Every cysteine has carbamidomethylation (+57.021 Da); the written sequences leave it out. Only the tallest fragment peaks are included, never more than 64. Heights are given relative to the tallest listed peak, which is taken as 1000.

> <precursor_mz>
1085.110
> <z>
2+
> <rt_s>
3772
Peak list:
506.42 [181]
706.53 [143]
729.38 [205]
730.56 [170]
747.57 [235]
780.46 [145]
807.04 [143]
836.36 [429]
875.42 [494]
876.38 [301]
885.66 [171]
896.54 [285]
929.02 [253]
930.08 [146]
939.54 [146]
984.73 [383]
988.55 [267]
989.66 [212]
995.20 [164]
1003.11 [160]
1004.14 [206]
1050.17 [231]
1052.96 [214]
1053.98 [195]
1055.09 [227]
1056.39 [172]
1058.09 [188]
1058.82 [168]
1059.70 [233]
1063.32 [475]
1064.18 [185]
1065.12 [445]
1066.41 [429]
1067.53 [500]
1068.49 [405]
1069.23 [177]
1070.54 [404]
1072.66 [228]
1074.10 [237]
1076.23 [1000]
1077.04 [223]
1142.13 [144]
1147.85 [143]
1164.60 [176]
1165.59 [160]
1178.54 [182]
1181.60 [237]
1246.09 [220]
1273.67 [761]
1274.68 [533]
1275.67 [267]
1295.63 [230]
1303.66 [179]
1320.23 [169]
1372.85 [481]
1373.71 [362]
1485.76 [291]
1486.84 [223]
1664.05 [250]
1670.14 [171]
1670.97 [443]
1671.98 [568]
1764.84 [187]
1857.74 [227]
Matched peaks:
ion	m/z
y7	875.42
y8	988.55
y11	1273.67
y12	1372.85
y13	1485.76
y15	1670.97
y15 2+	836.36
y16 2+	885.66
y17 2+	929.02
b9	896.54
b12	1181.60
b16	1664.05
y6-H2O	729.38
b8-NH3	780.46
b12-NH3	1164.60
precursor-H2O 2+	1076.23
y7 iso1	876.38
y8 iso1	989.66
b12-NH3 iso1	1165.59
y11 iso1	1274.68
y12 iso1	1373.71
y13 iso1	1486.84
y15 iso1	1671.98
Top hit: ALQSVGQIVGEVLKQLTEEK
ID confidence: secure
Mods: none | Formula: C95H165N25O32 | Explained intensity: 46% | Backbone bonds with an ion: 9 of 19 | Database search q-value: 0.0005 | Protein's organism: Mus musculus

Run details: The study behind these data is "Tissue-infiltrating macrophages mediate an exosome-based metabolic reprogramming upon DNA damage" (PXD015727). Sample species: Mus musculus. Conditions of this sample: run type: fraction series; material: bone marrow-derived macrophage conditioned medium; medium: serum-free medium; time: 24 hours culture; extract: SDS-PAGE gel slices, in-gel trypsin digest. Protein cleavage by trypsin. The measurements were made on LTQ Orbitrap. Fragment tolerance: 0.5 m/z.